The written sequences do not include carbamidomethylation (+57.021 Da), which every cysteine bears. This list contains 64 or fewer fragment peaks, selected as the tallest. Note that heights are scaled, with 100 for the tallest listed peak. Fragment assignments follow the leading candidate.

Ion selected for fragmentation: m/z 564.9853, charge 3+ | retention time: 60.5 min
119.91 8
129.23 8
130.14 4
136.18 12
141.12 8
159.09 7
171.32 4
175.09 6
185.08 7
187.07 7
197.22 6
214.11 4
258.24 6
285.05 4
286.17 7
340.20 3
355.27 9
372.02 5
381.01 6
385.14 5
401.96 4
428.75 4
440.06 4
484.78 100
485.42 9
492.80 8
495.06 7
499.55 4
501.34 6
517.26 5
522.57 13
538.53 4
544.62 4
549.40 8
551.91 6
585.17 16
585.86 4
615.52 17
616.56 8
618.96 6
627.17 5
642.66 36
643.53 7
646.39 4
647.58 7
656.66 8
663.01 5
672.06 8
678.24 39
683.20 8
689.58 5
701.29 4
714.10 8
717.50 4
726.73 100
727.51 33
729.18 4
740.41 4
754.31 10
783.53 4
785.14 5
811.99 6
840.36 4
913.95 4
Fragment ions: 175.09: y1 +R, 492.80: y8++, 549.40: y9++ +I, 585.17: y10++ +A, 642.66: y11++ +D, 678.24: y12++ +A, 726.73: y13++ +P, 484.78: y13+++, 522.57: y14+++ +L, 129.23: b2 +AG, 355.27: b8++, 615.52: b13-H2O++, 214.11: a3
Peptide: AGLPADAIQLVPTRDR
Reliability: confident, 99%
Could also be: n/a
Mods: none; Elemental formula: C73H125N23O23; Share of listed intensity explained: 53%; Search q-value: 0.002; From protein: Gamma-glutamyl phosphate reductase (proA, A9W6Q2); Residues: 184-199; Protein's organism: Methylorubrum extorquens; Order not shown by the fragments: A1-G2, Q9-D15

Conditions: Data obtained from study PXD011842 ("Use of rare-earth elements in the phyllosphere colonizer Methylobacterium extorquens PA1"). The sample is from Methylorubrum extorquens PA1. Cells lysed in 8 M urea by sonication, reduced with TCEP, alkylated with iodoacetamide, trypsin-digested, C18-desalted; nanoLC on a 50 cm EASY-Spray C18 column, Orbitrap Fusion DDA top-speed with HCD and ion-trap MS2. Conditions of this sample: strain: PA1; material: bacterial cells. Peptides were generated by digestion with trypsin. Acquired on Orbitrap Fusion with HCD. The fragment scans are low resolution (about ±0.5 m/z).